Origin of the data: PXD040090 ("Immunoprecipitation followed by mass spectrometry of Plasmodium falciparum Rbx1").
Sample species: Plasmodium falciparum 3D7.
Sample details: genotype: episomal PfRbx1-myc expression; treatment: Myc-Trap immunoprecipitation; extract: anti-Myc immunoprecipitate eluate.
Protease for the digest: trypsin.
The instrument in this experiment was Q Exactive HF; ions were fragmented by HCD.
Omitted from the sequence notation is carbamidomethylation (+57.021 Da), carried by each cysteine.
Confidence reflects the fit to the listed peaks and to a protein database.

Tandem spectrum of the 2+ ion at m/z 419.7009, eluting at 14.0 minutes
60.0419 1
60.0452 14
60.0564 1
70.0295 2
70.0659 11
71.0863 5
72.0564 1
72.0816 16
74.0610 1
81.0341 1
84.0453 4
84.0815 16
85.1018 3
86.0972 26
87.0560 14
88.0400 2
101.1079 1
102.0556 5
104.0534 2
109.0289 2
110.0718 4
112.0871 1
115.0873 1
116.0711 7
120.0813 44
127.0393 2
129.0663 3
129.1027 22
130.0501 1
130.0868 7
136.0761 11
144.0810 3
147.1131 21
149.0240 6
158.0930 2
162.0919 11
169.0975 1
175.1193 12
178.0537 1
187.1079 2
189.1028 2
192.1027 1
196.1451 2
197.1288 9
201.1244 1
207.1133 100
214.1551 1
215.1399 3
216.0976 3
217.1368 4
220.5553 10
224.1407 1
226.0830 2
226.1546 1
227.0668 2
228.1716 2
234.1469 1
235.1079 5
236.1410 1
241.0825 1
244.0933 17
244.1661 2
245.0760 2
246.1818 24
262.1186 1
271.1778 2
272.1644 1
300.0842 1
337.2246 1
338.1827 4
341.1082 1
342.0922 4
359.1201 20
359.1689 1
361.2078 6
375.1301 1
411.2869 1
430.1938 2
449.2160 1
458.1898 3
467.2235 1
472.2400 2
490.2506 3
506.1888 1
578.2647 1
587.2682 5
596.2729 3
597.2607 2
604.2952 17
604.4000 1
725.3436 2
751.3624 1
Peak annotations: 147.1131 is y1; 246.1818 is y2; 361.2078 is y3; 490.2506 is y4; 604.2952 is y5; 751.3624 is y6; 235.1079 is b2; 129.1027 is y1-H2O; 130.0868 is y1-NH3; 228.1716 is y2-H2O; 472.2400 is y4-H2O; 587.2682 is y5-NH3; 60.0452 is a1; 207.1133 is a2; 216.0976 is int(NE-CO); 226.0830 is int(NE-H2O); 227.0668 is int(ED-H2O); 244.0933 is int(NE); 245.0760 is int(ED); 262.1186 is int(FN); 341.1082 is int(NED-H2O); 359.1201 is int(NED); 458.1898 is int(NEDV); 506.1888 is int(FNED); 72.0816 is Imm-V; 84.0453 is Imm-E-H2O; 84.0815 is Imm-K-NH3; 87.0560 is Imm-N; 88.0400 is Imm-D; 101.1079 is Imm-K; 102.0556 is Imm-E; 120.0813 is Imm-F
Sequence: SFNEDVK - 99%
PTMs: none | Formula: C36H55N9O14 | Precursor mass error: +0.5 ppm | Backbone bonds with an ion: 6 of 6 | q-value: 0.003 | Organism: Plasmodium falciparum | Termini: one end was not made by the enzyme